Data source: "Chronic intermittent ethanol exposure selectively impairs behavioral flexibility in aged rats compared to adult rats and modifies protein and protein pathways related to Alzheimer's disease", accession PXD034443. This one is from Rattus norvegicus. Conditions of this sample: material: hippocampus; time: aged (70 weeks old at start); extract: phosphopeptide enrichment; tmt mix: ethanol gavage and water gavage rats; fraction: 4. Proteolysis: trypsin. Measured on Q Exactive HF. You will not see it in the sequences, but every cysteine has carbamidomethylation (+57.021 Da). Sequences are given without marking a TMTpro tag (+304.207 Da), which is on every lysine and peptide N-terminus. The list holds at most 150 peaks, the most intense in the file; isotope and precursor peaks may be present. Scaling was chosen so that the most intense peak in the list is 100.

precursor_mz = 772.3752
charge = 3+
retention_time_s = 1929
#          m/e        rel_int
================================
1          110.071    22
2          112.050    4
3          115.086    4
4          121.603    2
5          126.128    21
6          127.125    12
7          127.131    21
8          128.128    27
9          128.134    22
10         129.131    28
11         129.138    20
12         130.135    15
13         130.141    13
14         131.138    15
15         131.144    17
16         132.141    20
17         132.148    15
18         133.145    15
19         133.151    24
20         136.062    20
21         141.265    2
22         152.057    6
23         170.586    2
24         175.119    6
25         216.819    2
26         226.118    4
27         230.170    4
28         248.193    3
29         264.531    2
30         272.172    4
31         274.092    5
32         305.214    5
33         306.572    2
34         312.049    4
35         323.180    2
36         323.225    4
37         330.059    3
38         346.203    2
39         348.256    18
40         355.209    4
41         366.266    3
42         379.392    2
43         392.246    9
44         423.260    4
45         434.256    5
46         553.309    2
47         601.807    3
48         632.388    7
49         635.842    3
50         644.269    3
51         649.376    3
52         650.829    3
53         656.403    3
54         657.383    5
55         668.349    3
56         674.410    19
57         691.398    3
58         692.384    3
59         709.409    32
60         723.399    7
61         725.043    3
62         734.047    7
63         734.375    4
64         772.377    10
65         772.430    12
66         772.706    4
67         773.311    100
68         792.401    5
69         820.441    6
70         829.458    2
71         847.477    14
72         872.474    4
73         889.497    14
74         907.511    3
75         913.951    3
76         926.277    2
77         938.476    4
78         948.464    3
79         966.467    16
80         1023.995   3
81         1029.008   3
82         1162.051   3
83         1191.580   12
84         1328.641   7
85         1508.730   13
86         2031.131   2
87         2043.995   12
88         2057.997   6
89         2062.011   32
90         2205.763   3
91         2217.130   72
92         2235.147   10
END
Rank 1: SPSSESSPQHPT(+79.97)PPSRPR
Match probability: 90%
Other possibilities: none
Modifications: phosphorylation on T12
Formula: C88[13C]7H153N28[15N]2O35P
Calculated monoisotopic mass: 2314.1028 Da
Error: +0.4 ppm
Explained intensity: 49%
Bonds covered: 8 of 17
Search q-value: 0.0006
Protein: Dual specificity mitogen-activated protein kinase kinase 7 (Map2k7, Q4KSH7)
Location: 55-72
Species: Rattus norvegicus
Residues whose order the peaks leave open: P2-E5, P8-Q9, P11-T12, P13-R16
Identified fragments:
* 110.071 = immonium H
* 126.128 = reporter
* 127.125 = reporter
* 127.131 = reporter
* 128.128 = reporter
* 128.134 = reporter
* 129.131 = reporter
* 129.138 = reporter
* 130.135 = reporter
* 130.141 = reporter
* 131.138 = reporter
* 131.144 = reporter
* 132.141 = reporter
* 132.148 = reporter
* 133.145 = reporter
* 133.151 = reporter
* 175.119 = y1+
* 272.172 = y2+
* 305.214 = intact tag
* 346.203 = y6-H2O++
* 355.209 = y6++
* 392.246 = b1+
* 691.398 = y6-H2O+
* 692.384 = y6-NH3+
* 709.409 = y6+
* 772.377 = parent+++
* 772.706 = parent+++ isotope
* 792.401 = b5+
* 889.497 = y8-H3PO4+
* 938.476 = a7+
* 948.464 = b7-H2O+
* 966.467 = b7+
* 1191.580 = b9+
* 1328.641 = b10+
* 1508.730 = b12-H3PO4+